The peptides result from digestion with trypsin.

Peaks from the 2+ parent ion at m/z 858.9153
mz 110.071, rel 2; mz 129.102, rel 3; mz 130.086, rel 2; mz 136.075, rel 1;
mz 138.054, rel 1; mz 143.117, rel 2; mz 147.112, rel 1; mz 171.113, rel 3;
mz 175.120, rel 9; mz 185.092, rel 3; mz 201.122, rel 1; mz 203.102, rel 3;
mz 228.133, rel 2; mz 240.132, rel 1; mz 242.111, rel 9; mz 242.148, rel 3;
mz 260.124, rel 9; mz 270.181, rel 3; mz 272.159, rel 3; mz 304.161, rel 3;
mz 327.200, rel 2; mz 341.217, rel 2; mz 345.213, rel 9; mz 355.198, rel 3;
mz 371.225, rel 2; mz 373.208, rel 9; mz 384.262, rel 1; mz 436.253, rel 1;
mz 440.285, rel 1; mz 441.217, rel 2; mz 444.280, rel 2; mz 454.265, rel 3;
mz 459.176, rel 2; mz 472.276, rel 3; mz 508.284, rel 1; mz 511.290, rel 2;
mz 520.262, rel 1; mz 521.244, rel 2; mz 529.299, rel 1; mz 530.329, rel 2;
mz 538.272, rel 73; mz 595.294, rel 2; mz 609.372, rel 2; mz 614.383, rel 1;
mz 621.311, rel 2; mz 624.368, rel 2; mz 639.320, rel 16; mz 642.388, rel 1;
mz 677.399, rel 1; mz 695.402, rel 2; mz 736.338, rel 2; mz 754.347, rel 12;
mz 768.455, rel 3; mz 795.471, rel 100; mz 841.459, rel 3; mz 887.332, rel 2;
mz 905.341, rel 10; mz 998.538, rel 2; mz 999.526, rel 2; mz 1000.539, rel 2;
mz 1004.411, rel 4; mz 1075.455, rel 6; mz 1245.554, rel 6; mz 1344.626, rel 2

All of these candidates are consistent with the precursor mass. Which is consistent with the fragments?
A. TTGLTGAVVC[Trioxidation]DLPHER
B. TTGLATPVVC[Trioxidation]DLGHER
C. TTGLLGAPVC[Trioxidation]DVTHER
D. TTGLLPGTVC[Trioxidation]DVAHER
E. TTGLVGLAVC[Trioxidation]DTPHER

E, i.e. TTGLVGLAVC[Trioxidation]DTPHER. Matched b and y fragment ions: 8 for A, 7 for B, 7 for C, 7 for D and 17 for E.

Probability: 90%
Assigned peaks: {"110.071": "Imm-H", "143.117": "internal GL-CO", "171.113": "internal GL", "175.120": "y_1", "185.092": "b_2-H2O", "203.102": "b_2", "242.111": "b_3-H2O", "242.148": "internal GLA", "260.124": "b_3", "270.181": "internal GLV", "272.159": "internal TGL", "304.161": "y_2", "327.200": "internal GLVG", "341.217": "internal VGLA", "345.213": "a_4", "355.198": "b_4-H2O", "373.208": "b_4", "441.217": "y_3", "444.280": "a_5", "454.265": "b_5-H2O", "472.276": "b_5", "511.290": "b_6-H2O", "520.262": "y_4-H2O", "521.244": "y_4-NH3", "529.299": "b_6", "538.272": "y_4", "614.383": "a_7", "621.311": "y_5-H2O", "624.368": "b_7-H2O", "639.320": "y_5", "642.388": "b_7", "695.402": "b_8-H2O", "736.338": "y_6-H2O", "754.347": "y_6", "887.332": "y_7-H2O", "905.341": "y_7", "1004.411": "y_8", "1075.455": "y_9", "1245.554": "y_11", "1344.626": "y_12"}